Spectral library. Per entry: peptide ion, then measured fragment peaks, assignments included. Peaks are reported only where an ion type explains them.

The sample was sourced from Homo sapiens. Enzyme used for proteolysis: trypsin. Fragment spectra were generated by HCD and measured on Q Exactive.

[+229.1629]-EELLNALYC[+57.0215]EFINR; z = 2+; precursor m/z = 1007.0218
```text
[112.087]=12 immonium R-NH3
[120.081]=23 immonium F
[136.075]=29 immonium Y
[158.092]=11 y1-NH3
[175.119]=61 y1
[230.169]=71 whole tag
[272.135]=26 y2-NH3
[289.161]=14 y2
[290.080]=14 internal C[+57.0215]E
[299.171]=11 internal LNA
[331.217]=30 a1
[359.212]=50 b1
[437.148]=16 internal C[+57.0215]EF
[453.143]=12 internal YC[+57.0215]E
[460.260]=30 a2
[488.255]=100 b2
[549.313]=33 y4
[573.344]=21 a3
[601.339]=68 b3
[714.423]=37 b4
[828.464]=46 b5
[838.383]=11 y6
[899.502]=55 b6
[998.507]=11 parent-NH3++
[1001.447]=14 y7
[1012.586]=33 b7
[1114.533]=14 y8
[1175.649]=11 b8
[1185.569]=15 y9
[1299.613]=26 y10
[1412.693]=23 y11
[1525.779]=15 y12
[1654.821]=13 y13
[1655.826]=15 y13 M+1
```
Match confidence: near certain